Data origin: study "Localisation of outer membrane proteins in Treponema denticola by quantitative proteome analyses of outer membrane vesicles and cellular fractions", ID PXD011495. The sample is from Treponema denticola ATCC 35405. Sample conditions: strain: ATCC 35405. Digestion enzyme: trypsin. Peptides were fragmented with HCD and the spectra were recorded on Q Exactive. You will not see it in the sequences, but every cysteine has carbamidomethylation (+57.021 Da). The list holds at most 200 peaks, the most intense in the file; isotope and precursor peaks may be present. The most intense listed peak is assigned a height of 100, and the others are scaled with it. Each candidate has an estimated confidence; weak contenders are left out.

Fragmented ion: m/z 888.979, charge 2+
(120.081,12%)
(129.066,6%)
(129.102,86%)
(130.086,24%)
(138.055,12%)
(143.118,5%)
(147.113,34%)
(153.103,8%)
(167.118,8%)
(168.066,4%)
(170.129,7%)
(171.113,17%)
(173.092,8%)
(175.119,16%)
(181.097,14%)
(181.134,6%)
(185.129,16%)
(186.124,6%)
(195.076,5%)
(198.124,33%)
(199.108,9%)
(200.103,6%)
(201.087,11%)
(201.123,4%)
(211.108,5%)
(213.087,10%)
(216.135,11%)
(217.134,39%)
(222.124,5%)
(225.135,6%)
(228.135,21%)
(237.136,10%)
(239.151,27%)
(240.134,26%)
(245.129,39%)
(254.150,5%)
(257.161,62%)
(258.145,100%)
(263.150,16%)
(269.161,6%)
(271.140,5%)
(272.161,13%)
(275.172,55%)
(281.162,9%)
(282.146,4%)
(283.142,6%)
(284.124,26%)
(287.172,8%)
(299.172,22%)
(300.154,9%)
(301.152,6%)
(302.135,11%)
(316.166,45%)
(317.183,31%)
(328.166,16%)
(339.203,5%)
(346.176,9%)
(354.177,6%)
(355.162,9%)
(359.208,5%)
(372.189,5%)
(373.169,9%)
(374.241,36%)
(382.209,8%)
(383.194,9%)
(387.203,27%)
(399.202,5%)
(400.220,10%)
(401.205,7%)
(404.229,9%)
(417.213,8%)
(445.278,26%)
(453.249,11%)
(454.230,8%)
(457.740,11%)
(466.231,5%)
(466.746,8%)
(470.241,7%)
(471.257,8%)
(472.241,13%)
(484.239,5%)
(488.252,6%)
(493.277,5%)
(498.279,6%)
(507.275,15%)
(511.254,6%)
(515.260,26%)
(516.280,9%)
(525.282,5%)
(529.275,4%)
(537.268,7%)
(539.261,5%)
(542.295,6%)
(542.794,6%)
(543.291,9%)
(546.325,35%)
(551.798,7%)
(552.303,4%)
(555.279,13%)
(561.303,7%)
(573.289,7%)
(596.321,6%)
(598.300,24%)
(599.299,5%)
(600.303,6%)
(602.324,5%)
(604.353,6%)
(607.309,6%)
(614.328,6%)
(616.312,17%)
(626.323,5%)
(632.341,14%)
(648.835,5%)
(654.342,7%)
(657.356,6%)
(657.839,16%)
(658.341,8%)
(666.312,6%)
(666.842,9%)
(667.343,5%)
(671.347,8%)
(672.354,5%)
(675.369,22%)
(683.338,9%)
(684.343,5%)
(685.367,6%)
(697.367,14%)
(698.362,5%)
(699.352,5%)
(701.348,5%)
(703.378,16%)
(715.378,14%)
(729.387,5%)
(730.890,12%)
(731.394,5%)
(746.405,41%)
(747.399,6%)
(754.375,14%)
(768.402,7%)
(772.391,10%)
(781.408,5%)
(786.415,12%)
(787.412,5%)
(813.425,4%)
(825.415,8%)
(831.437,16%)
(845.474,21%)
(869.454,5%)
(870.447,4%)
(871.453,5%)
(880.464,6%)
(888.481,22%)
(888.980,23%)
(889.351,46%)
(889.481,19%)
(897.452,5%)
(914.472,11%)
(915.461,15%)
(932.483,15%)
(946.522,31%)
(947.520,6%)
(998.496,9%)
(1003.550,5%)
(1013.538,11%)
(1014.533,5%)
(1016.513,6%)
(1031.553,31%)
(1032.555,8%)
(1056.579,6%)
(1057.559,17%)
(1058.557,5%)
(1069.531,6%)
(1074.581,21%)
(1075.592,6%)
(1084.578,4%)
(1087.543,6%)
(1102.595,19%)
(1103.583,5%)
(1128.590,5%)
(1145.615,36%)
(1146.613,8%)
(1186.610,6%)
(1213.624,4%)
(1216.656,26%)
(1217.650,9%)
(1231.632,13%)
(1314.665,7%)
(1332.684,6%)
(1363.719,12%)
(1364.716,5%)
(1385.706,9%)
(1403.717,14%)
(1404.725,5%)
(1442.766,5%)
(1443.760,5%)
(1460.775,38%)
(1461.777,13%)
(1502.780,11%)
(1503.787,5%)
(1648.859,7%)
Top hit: KSTPFAAQTVAETAVQK (firm, 99%)
Modified residues: none
Elemental formula: C78H129N21O26
Theoretical neutral mass: 1775.9418 Da
Intensity explained: 70%
Source protein: Small ribosomal subunit protein uS11 (rpsK, Q73PK9)
Position in protein: 54-70
Protein's organism: Treponema denticola
Order not shown by the fragments: none
Ions assigned:
mz,ion
258.145,y2-NH3
129.102,y1-H2O
257.161,y2-H2O
275.172,y2
316.166,PFA internal
746.405,y7
245.129,PF internal
217.134,PF-CO internal
1460.775,y14
374.241,y3
1145.615,y11
546.325,y5
147.113,y1
198.124,b2-H2O
946.522,y9
1031.553,b10
317.183,b3
387.203,PFAA internal
515.260,PFAAQ internal
1216.656,y12
284.124,AET-H2O internal
445.278,y4
130.086,y1-NH3
888.980,prec²⁺
675.369,y6
299.172,b3-H2O
228.135,VQ internal
1074.581,y10
845.474,y8
889.481,prec²⁺ iso1
1102.595,b11
616.312,PFAAQT internal
171.113,VA internal
1057.559,y10-NH3
831.437,b8
703.378,b7
657.839,b13-H2O²⁺
328.166,TPF-H2O internal
932.483,b9
507.275,b10-H2O²⁺
915.461,b9-NH3
632.341,b6
1403.717,b14
1461.777,y14 iso1
1231.632,b12
272.161,TVA internal
1363.719,y13
120.081,immonium F
730.890,y14²⁺
302.135,AET internal
1502.780,b15
216.135,b2
914.472,b9-H2O
1013.538,b10-H2O
457.740,b9-H2O²⁺
201.087,AE internal
400.220,AQTV internal
346.176,TPF internal
199.108,b2-NH3
1217.650,y12 iso1
1385.706,b14-H2O
543.291,b5-H2O
666.842,b13²⁺
300.154,b3-NH3
516.280,b10²⁺
417.213,TPFA internal
173.092,TA internal
466.746,b9²⁺
1032.555,b10 iso1
1146.613,y11 iso1
658.341,b13-H2O²⁺ iso1
401.205,TVAE internal
561.303,b5
551.798,b11²⁺
1314.665,b13-H2O
1648.859,y16
685.367,b7-H2O
1075.592,y10 iso1
607.309,b12-H2O²⁺
614.328,b6-H2O
880.464,prec-NH3²⁺
301.152,AQT internal
947.520,y9 iso1
1332.684,b13
1056.579,y10-H2O
657.356,y6-H2O
200.103,AQ internal
283.142,AQT-H2O internal
372.189,AAQT internal
254.150,TVA-H2O internal
1058.557,y10-NH3 iso1
1128.590,y11-NH3
1442.766,y14-H2O
1014.533,b10-H2O iso1
143.118,VA-CO internal
1364.716,y13 iso1
731.394,y14²⁺ iso1
1404.725,b14 iso1
781.408,y15²⁺
1443.760,y14-H2O iso1
1503.787,b15 iso1
667.343,b13²⁺ iso1
271.140,AAQ internal
813.425,b8-H2O
552.303,b11²⁺ iso1
529.275,y10-NH3²⁺
201.123,TV internal
1084.578,b11-H2O
1213.624,b12-H2O